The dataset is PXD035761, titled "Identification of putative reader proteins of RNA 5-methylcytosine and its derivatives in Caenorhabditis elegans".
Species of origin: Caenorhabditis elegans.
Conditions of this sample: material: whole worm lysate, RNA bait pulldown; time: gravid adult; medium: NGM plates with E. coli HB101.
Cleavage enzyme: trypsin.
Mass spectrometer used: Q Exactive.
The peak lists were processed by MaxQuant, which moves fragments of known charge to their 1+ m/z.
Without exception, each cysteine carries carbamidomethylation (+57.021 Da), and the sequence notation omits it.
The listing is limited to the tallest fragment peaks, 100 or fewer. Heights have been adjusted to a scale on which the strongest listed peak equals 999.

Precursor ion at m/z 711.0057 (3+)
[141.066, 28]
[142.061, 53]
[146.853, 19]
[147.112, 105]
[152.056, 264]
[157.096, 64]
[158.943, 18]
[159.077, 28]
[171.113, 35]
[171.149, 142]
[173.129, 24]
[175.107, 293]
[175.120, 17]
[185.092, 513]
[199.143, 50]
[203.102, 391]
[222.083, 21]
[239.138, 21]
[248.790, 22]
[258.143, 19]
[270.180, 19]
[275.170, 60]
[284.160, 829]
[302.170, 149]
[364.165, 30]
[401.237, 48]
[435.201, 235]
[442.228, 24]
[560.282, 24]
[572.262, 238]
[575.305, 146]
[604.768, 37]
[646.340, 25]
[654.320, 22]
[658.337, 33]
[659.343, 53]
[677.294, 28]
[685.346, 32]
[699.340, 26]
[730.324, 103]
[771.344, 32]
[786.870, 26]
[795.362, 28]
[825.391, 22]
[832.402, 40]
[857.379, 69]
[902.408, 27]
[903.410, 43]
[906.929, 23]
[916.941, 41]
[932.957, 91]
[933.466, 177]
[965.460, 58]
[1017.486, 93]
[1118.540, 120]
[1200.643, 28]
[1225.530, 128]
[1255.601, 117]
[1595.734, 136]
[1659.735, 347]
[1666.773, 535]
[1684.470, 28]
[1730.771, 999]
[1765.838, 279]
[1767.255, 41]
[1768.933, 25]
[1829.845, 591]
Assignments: y1 = 147.112, y3 = 275.170, y4 = 435.201, y5 = 572.262, y6 = 685.346, y7 = 832.402, y9 = 1017.486, y10 = 1118.540, y11 = 1255.601, y13 2+ = 730.324, y15 = 1659.735, y16 = 1730.771, y17 = 1829.845, b2 = 203.102, b3 = 302.170, b4 = 401.237, y3-NH3 = 258.143, y15-CH4SO = 1595.734, y16-CH4SO = 1666.773, y16-NH3 2+ = 857.379, y17-CH4SO = 1765.838, b2-H2O = 185.092, b3-H2O = 284.160, a2 = 175.107, internal TG-H2O = 141.066, internal TG = 159.077, internal VA = 171.113, internal VV-CO = 171.149, internal VV = 199.143, internal VVA = 270.180
First choice: TTVVAAEGM[+15.9949]HTGQFIHCGAK (secure, 99%)
PTMs: oxidation on M9 | Formula: C90H143N27O29S2 | Theoretical neutral mass: 2129.9986 Da | Intensity explained: 79% | Bond coverage: 14 of 19 | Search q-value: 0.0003 | From protein: Large ribosomal subunit protein uL2 (rpl-8, Q9XVF7) | Precursor neutral mass: 2129.995 Da | Order not shown by the fragments: A6-E7, G8-M9, G12-Q13, G18-A19